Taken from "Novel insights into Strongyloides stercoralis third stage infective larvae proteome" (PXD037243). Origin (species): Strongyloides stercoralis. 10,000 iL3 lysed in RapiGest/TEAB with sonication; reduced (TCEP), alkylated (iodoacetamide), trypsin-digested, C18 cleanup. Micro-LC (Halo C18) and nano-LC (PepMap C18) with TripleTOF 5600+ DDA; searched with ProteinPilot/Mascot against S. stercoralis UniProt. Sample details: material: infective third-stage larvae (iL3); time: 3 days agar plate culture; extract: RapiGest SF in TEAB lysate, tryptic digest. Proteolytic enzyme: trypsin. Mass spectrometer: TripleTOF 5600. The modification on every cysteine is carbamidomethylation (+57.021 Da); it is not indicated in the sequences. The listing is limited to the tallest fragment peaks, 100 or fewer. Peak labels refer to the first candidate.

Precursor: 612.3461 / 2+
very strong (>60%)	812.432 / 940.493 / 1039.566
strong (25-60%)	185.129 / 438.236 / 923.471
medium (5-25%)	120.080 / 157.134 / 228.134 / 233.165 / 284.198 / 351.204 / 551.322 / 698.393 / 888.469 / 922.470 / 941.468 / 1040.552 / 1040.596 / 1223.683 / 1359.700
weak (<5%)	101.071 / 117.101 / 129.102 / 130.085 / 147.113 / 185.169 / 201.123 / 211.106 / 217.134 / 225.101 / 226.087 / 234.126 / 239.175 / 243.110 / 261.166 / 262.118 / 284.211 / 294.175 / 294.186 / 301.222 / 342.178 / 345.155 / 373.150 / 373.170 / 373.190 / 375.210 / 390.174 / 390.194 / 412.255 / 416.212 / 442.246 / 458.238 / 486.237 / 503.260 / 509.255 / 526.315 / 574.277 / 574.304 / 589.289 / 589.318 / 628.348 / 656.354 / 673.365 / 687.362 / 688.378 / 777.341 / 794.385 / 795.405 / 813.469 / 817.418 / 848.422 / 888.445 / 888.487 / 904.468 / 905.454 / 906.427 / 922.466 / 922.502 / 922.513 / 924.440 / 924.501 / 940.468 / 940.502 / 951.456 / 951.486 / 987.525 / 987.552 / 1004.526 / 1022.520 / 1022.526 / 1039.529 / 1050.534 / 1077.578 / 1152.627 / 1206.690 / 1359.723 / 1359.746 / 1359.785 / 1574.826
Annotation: y1 +K at 147.113, y2 +F at 294.186, y3 +G at 351.204, y4 +S at 438.236, y5 +L at 551.322, y6 +F at 698.393, y7 +N at 812.432, y8 +Q at 940.493, y9 +V at 1039.566, b2 +AL at 185.129, b3 +V at 284.198, b4 +Q at 412.255, b6 +NF at 673.365, b10 at 1077.578, y1-H2O at 129.102, y1-NH3 at 130.085, y7-NH3 at 795.405, y8-H2O at 922.470, y8-NH3 at 923.471, y9-NH3 at 1022.526, a2 at 157.134, parent at 1223.683, internal LS at 201.123, internal VQ at 228.134, internal NF-CO at 234.126, internal QN at 243.110, internal NF at 262.118, internal VQN at 342.178, internal QNFL at 503.260, imm Q at 101.071, imm F at 120.080
Proposed peptide: ALVQNFLSGFK [99%]
Molecular formula: C58H90N14O15; Calculated monoisotopic mass: 1222.6710 Da; Precursor error: +5.4 ppm